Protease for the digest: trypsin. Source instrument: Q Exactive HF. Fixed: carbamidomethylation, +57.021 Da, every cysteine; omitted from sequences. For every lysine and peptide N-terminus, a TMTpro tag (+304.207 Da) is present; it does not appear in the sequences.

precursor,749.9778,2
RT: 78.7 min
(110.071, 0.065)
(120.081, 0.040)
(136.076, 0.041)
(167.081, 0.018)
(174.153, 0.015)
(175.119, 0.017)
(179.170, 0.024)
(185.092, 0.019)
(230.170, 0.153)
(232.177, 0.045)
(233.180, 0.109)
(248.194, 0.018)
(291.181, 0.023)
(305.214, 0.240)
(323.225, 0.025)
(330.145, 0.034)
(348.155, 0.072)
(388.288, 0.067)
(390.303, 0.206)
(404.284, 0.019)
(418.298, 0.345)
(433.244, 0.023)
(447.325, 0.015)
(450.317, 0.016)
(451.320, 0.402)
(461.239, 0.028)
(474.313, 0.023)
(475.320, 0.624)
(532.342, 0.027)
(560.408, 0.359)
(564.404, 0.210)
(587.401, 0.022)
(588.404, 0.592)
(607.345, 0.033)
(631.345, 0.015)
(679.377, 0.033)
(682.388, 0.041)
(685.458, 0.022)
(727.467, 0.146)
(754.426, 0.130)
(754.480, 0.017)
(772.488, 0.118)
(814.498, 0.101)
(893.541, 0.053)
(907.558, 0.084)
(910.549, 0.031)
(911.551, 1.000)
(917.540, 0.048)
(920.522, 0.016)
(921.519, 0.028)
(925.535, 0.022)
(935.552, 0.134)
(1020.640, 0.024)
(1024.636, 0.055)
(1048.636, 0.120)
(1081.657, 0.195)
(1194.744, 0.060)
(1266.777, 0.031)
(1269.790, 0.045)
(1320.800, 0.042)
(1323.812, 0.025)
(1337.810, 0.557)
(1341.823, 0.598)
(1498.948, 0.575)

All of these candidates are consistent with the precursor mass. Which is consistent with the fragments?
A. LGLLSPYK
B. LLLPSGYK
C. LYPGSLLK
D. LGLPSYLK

D.

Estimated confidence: 99%
Fragment matches: immonium Y = 136.076; internal PS-18 = 167.081; internal PS = 185.092; whole tag = 305.214; internal PSY-18 = 330.145; internal PSY = 348.155; a1 = 390.303; b1 = 418.298; a2 = 447.325; y1 = 451.320; internal LPSY = 461.239; b2 = 475.320; a3 = 560.408; y2 = 564.404; b3 = 588.404; b4 = 685.458; y3 = 727.467; b5-18 = 754.480; b5 = 772.488; y4 = 814.498; y5-18 = 893.541; a6 = 907.558; y5 = 911.551; b6-18 = 917.540; b6 = 935.552; a7 = 1020.640; y6 = 1024.636; b7 = 1048.636; y7 = 1081.657; precursor = 1498.948